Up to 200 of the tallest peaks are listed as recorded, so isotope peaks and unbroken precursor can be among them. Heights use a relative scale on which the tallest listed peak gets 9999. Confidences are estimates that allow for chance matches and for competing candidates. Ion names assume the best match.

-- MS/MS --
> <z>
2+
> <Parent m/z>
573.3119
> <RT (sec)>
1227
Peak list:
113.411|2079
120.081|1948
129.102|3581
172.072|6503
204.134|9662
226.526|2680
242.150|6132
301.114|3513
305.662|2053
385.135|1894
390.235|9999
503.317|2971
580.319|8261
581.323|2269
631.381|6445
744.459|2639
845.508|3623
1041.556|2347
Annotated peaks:
204.13: y2
390.24: y4
503.32: y5
631.38: y6
744.46: y7
845.51: y8
172.07: b2
301.11: b3
129.10: y1-H2O
385.14: b4-NH3
242.15: int LQ
Proposed peptide: NGETLQISVGK
Estimated confidence: secure
Other candidates: nothing close
Mods: none
Molecular formula: C48H84N14O18
Calculated monoisotopic mass: 1144.6088 Da
Mass error: +0.4 ppm
Intensity explained: 72%
Bonds covered: 7 of 10
Organism: Mus musculus
Observed mass: 1144.609 Da
Order taken from the database: N1-G2, S8-V9, G10-K11

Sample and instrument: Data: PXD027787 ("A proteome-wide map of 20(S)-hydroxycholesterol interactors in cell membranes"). The sample derives from Mus musculus. The sample: strain: NIH3T3; material: cell lysate; extract: biotinylated 20(S)-hydroxycholesterol probe pulldown. Cleavage enzyme: trypsin. Fragmentation = HCD.